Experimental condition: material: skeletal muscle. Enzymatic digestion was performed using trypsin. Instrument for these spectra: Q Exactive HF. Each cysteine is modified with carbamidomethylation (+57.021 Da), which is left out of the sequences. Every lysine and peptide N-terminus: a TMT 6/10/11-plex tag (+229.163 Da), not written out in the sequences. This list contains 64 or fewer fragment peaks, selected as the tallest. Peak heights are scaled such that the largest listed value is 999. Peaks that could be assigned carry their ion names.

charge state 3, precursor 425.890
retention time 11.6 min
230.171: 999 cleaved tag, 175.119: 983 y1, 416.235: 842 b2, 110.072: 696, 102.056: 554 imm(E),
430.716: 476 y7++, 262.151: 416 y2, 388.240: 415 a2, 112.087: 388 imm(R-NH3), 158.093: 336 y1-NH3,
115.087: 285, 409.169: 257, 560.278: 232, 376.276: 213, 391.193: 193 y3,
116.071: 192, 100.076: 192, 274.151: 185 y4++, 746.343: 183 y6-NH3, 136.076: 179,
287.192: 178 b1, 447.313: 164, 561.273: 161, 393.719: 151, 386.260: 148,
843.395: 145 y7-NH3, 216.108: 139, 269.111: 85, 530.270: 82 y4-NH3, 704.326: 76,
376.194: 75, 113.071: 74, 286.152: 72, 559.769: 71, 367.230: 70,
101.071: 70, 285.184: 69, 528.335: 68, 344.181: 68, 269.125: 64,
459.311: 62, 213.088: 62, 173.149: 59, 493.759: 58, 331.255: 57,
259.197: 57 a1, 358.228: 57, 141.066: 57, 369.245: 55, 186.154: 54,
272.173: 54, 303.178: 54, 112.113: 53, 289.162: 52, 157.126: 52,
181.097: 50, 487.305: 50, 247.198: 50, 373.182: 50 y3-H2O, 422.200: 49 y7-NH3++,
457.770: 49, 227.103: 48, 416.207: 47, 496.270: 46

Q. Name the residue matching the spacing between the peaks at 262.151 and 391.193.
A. Difference 129.042, in line with glutamate (E) (residue mass 129.043).

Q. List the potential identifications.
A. GEPSERESR
Certainty: 99%
Alternatives: none

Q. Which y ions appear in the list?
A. y1, y2, y3, y4 and y7.